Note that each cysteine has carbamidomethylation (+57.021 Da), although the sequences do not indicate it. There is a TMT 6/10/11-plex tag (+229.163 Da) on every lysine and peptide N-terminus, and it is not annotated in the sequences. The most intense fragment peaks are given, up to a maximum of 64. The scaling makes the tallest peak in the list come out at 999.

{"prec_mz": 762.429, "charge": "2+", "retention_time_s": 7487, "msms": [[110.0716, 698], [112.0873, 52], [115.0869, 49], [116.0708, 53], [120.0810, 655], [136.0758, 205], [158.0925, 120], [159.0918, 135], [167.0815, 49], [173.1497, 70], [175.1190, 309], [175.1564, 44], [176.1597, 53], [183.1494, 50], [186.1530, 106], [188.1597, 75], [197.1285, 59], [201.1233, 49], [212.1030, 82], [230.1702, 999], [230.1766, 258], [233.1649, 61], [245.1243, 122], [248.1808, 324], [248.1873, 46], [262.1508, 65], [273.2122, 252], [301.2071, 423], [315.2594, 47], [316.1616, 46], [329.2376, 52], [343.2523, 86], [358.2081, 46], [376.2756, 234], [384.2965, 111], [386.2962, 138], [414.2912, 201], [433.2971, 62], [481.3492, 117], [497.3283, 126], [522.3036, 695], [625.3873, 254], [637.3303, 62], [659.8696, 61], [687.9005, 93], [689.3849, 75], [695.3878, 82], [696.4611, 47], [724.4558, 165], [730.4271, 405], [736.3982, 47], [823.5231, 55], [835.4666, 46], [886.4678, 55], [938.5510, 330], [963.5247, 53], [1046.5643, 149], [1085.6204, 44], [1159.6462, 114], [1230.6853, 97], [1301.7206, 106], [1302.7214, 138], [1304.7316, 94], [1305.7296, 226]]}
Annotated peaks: 175.1190 (y1+ +R); 262.1508 (y2+ +S); 522.3036 (y4+ +FL); 637.3303 (y5+ +D); 736.3982 (y6+ +V); 835.4666 (y7+ +V); 963.5247 (y8+ +Q); 301.2071 (b1+ +A); 414.2912 (b2+ +L); 689.3849 (b4+ +M[Oxidation]Q); 158.0925 (y1-NH3+); 245.1243 (y2-NH3+); 358.2081 (y3-NH3+); 1046.5643 (y9-CH4SO+); 1159.6462 (y10-CH4SO+); 497.3283 (b3-CH4SO+); 625.3873 (b4-CH4SO+); 724.4558 (b5-CH4SO+); 823.5231 (b6-CH4SO+); 938.5510 (b7-CH4SO+); 1085.6204 (b8-CH4SO+); 273.2122 (a1+); 386.2962 (a2+); 730.4271 (p-CH4SO++); 112.0873 (imm(R-NH3)); 120.0810 (imm(F)); 230.1702 (tag ion)
Top hit: ALM[Oxidation]QVVDFLSR
Match probability: 99%
Could also be: none
Molecular formula: C65[13C]4H115N16[15N]O19S
Intensity explained: 59%
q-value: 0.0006
Source protein: NIF3-like protein 1 (NIF3L1, Q9GZT8)
Location: 217-227
Order not shown by the fragments: F8-L9

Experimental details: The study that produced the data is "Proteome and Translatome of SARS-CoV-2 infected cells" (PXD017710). The sample originates from Homo sapiens. Experimental condition: run type: fraction series; material: cells; fraction: 8. Protease: trypsin. The spectra come from Q Exactive HF, and fragmentation was by HCD.